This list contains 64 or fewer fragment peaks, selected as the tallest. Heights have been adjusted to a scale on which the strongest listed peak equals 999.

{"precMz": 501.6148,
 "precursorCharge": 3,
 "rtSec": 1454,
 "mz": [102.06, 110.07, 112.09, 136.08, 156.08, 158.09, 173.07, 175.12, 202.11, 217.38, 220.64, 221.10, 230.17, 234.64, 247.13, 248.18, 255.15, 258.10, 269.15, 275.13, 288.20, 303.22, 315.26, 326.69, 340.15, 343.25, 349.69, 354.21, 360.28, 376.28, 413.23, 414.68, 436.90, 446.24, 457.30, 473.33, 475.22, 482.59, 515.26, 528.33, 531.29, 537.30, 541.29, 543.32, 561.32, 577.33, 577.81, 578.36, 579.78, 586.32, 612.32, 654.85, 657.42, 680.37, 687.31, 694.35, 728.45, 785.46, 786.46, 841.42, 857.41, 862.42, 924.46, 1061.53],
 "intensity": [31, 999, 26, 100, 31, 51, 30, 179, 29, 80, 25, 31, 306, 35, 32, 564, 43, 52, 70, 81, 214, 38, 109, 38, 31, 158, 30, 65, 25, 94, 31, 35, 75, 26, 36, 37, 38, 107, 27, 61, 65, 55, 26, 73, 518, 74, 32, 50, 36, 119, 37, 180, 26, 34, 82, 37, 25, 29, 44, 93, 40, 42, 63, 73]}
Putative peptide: [+229.1629]-VQALSYAQHTR
How sure: 0.99
Modifications: a TMT 6/10/11-plex tag on the N-terminus
Elemental formula: C63[13C]4H108N19[15N]O19
Error: +1.4 ppm
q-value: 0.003
Protein match: WD repeat and FYVE domain containing 2 (Wdfy2, D4A0J0)
Species: Rattus norvegicus
Order not fixed by the main ion series: V1-Q2, H9-T10
Fragment assignments: immonium H at 110.07, immonium R-NH3 at 112.09, immonium Y at 136.08, y1-NH3 at 158.09, y1 at 175.12, tag ion at 230.17, y3 at 413.23, b2 at 457.30, y9-NH3++ at 515.26, b3 at 528.33, y4 at 541.29, y5 at 612.32, b5 at 728.45, y7 at 862.42

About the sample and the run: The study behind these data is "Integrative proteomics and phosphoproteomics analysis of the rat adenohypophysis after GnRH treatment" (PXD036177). Sample origin: Rattus norvegicus. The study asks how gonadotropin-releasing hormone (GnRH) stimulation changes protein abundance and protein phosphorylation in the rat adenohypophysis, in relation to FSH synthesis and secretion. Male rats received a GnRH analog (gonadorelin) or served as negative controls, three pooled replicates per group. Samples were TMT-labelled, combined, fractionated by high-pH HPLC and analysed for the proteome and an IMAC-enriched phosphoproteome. Conditions of this sample: material: adenohypophysis; multiplexed conditions: negative control and GnRH (gonadorelin) treated. The protease here was trypsin. Instrument = Q Exactive HF; fragmentation = HCD.